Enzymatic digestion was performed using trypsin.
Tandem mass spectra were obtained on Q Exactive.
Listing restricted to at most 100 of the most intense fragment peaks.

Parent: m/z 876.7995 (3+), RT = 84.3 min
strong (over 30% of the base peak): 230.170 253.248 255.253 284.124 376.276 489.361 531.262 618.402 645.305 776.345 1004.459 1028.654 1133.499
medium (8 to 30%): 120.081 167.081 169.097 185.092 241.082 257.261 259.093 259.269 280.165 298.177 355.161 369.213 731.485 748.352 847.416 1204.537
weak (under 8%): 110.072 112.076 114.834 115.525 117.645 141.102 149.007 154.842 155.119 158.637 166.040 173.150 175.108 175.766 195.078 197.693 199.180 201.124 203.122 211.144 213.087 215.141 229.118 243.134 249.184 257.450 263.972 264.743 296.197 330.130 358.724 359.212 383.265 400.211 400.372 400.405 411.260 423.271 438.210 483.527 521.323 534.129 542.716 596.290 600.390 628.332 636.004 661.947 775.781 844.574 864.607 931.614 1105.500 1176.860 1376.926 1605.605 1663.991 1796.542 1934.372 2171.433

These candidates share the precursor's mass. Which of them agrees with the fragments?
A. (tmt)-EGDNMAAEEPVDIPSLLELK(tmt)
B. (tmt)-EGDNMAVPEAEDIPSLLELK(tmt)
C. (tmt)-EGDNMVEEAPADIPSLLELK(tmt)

C, which is (tmt)-EGDNMVEEAPADIPSLLELK(tmt). Count the b and y ions that match: 11 for A, 11 for B and 13 for C.

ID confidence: 0.99
Ions assigned:
| m/z | ion |
|---|---|
| 376.276 | y1 |
| 489.361 | y2 |
| 618.402 | y3 |
| 731.485 | y4 |
| 844.574 | y5 |
| 1028.654 | y7 |
| 359.212 | b1 |
| 531.262 | b3 |
| 645.305 | b4 |
| 776.345 | b5 |
| 1004.459 | b7 |
| 1133.499 | b8 |
| 1204.537 | b9 |
| 600.390 | y3-H2O |
| 748.352 | a5 |
| 1105.500 | a8 |
| 141.102 | int AP-CO |
| 167.081 | int PS-H2O |
| 169.097 | int AP |
| 185.092 | int PS |
| 201.124 | int SL |
| 211.144 | int IP |
| 215.141 | int LE-CO |
| 229.118 | int VE |
| 241.082 | int EE-H2O |
| 243.134 | int LE |
| 259.093 | int EE |
| 280.165 | int IPS-H2O |
| 284.124 | int PAD |
| 298.177 | int IPS |
| 330.130 | int EEA |
| 355.161 | int APAD |
| 411.260 | int IPSL |
| 230.170 | tag ion |